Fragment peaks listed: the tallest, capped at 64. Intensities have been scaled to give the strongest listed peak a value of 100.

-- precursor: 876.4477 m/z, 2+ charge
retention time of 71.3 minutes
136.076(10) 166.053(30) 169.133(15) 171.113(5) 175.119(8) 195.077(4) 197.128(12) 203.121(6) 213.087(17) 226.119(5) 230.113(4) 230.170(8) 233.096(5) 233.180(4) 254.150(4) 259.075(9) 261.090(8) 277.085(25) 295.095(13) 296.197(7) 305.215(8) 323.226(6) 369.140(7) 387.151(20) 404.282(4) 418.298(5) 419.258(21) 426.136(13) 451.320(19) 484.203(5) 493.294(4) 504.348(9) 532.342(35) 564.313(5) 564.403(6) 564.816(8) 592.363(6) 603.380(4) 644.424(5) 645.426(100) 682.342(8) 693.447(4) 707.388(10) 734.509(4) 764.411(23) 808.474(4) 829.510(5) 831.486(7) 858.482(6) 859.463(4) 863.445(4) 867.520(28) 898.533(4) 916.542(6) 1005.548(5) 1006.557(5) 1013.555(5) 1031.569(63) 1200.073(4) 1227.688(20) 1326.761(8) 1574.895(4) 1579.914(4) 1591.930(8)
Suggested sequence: [+304.2071]-NLLPSSDPVVMEM[+15.9949] [0.99]
Modified residues: a TMTpro tag on the N-terminus and oxidation on M13
Molecular formula: C69[13C]7H127N15[15N]2O25S2
Calculated mass: 1750.8806 Da
Matched intensity: 62%
Bond coverage: 10 of 12
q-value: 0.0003
Measured neutral mass: 1750.881 Da
Cleavage: one end was not made by the enzyme
Order not fixed by the main ion series: P4-S5, P8-V9
Labelled peaks:
166.053,y1
169.133,internal PV-28
197.128,internal PV
213.087,internal DP
233.096,internal ME-28
261.090,internal ME
277.085,y2-18
295.095,y2
296.197,internal PVV
305.215,intact tag
387.151,internal PSSD
419.258,b1
426.136,y3
484.203,internal PSSDP
504.348,a2
532.342,b2
645.426,b3
829.510,b5
898.533,b6-18
916.542,b6
1013.555,b7-18
1031.569,b7
1227.688,b9
1326.761,b10

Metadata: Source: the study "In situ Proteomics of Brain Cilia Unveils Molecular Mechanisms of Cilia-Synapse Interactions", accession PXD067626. Taxonomy: Mus musculus. Experimental condition: extract: streptavidin-enriched biotinylated proteins; fraction: fraction 5. The protease here was trypsin. The fragments were produced by HCD.